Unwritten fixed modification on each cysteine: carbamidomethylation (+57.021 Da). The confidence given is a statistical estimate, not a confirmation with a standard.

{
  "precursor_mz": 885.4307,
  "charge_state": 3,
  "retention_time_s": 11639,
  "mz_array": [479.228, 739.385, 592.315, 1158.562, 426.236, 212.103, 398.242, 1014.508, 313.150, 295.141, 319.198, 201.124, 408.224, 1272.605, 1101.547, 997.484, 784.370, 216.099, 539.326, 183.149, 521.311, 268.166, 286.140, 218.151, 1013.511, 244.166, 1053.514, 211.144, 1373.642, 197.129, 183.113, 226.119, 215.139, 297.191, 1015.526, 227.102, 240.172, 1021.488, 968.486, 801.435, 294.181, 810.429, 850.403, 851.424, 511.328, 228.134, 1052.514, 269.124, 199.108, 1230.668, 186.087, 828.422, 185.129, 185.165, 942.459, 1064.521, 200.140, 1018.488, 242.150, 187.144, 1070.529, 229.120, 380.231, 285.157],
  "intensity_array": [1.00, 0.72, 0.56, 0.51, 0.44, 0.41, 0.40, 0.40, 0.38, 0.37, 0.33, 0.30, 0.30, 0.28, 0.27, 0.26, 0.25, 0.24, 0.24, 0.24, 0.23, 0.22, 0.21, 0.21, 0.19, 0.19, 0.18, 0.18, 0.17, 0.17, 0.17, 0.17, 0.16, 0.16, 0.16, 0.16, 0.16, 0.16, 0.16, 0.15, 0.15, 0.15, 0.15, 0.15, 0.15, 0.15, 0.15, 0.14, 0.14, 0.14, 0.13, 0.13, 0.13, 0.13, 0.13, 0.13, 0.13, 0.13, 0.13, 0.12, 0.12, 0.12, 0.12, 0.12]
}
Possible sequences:
  TGPGILSMANAGPNTNGSQFFICTAK - 0.99
Precursor error: +2.8 ppm
Matched intensity: 72%
Protein: Peptidyl-prolyl cis-trans isomerase A (PPIA, P62937)
Residues: 93-118
Protein's organism: Homo sapiens
Stretches of unproven order: T1-G4, S7-A9, P13-N14, Q19-F20, A25-K26
Assigned peaks: 218.151 is y2 +AK; 319.198 is y3 +T; 479.228 is y4 +C; 592.315 is y5 +I; 739.385 is y6 +F; 1014.508 is y8 +QF; 1101.547 is y9 +S; 1158.562 is y10 +G; 1272.605 is y11 +N; 1373.642 is y12 +T; 313.150 is b4; 426.236 is b5 +I; 539.326 is b6 +L; 828.422 is b9 +SMA; 942.459 is b10 +N; 1013.511 is b11 +A; 1070.529 is b12 +G; 200.140 is y2-H2O; 201.124 is y2-NH3; 997.484 is y8-NH3; 784.370 is y14-NH3++; 295.141 is b4-H2O; 408.224 is b5-H2O; 521.311 is b6-H2O; 810.429 is b9-H2O; 1052.514 is b12-H2O; 1053.514 is b12-NH3; 228.134 is a3; 285.157 is a4; 398.242 is a5; 511.328 is a6; 186.087 is AN internal; 212.103 is PN internal; 216.099 is NT internal; 226.119 is AGP internal; 268.166 is PGI internal; 269.124 is GPN internal

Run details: Species of origin: Homo sapiens. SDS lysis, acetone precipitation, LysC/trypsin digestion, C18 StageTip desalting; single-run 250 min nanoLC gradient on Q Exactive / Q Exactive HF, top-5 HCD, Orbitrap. Experimental condition: material: cell line; strain: OVCAR5. Fragmented using HCD.